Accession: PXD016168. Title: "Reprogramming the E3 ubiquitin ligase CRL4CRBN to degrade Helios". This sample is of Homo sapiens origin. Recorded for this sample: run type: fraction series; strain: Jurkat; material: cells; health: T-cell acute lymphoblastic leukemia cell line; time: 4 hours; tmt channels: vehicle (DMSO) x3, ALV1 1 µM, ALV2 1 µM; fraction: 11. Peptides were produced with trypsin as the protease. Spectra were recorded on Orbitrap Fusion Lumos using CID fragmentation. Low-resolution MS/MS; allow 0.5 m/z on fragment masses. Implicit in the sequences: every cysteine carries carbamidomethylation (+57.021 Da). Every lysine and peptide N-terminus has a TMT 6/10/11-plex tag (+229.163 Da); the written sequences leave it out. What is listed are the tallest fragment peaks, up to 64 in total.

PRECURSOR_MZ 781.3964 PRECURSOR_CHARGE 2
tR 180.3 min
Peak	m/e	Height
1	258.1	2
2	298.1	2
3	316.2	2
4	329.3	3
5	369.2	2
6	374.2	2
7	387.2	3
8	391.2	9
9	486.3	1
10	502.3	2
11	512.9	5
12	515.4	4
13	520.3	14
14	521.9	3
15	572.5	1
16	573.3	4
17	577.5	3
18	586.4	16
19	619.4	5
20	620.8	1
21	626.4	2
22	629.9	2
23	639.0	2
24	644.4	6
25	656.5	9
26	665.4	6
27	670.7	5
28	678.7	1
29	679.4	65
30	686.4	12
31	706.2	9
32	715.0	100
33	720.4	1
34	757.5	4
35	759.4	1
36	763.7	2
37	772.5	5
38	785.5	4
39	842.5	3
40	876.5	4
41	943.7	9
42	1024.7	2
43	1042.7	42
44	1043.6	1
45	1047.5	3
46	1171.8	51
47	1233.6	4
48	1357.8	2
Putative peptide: VWGNVGTVEWAD
Certainty: confident, 99%
Calculated mass: 1560.7775 Da; Intensity explained: 41%; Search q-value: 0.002; Protein match: Heterogeneous nuclear ribonucleoprotein Q (SYNCRIP, O60506); Protein's organism: Homo sapiens; Termini: one end was not made by the enzyme; Stretches of unproven order: G3-N4, A11-D12
Assigned peaks: 329.3 = b1; 391.2 = y3; 502.3 = y4-H2O; 515.4 = b2; 520.3 = y4; 619.4 = y5; 686.4 = b4; 757.5 = a5; 759.4 = y7-H2O; 772.5 = parent-H2O++; 785.5 = b5; 842.5 = b6; 876.5 = y8; 943.7 = b7; 1042.7 = b8; 1043.6 = b8 M+1; 1047.5 = y10; 1171.8 = b9; 1233.6 = y11; 1357.8 = b10